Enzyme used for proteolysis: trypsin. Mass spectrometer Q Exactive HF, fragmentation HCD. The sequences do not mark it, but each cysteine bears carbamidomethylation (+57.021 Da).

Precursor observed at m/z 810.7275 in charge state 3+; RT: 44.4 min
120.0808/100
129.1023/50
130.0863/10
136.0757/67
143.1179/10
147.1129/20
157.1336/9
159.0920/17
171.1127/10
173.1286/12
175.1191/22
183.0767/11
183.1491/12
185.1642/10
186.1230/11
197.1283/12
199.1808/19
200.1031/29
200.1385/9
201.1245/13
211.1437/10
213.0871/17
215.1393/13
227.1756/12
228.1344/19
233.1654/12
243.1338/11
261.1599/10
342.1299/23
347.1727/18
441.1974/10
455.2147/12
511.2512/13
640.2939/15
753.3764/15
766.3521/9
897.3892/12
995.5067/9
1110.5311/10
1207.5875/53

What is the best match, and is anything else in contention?
AQFAQYGMINVPDELLENYSK
Certainty: very strong

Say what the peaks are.
120.0808 (imm. F); 129.1023 (y1-H2O); 130.0863 (y1-NH3); 136.0757 (imm. Y); 147.1129 (y1); 183.0767 (b2-NH3); 197.1283 (VP internal); 199.1808 (LL-CO internal); 200.1031 (b2); 200.1385 (IN-CO internal); 213.0871 (PD internal); 215.1393 (EL-CO internal); 227.1756 (LL internal); 228.1344 (IN internal); 243.1338 (EL internal); 342.1299 (PDE internal); 347.1727 (b3); 441.1974 (VPDE internal); 455.2147 (PDEL internal); 511.2512 (y4); 640.2939 (y5); 753.3764 (y6); 766.3521 (b7); 897.3892 (b8); 995.5067 (y8); 1110.5311 (y9); 1207.5875 (y10)

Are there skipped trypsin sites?
No site was missed.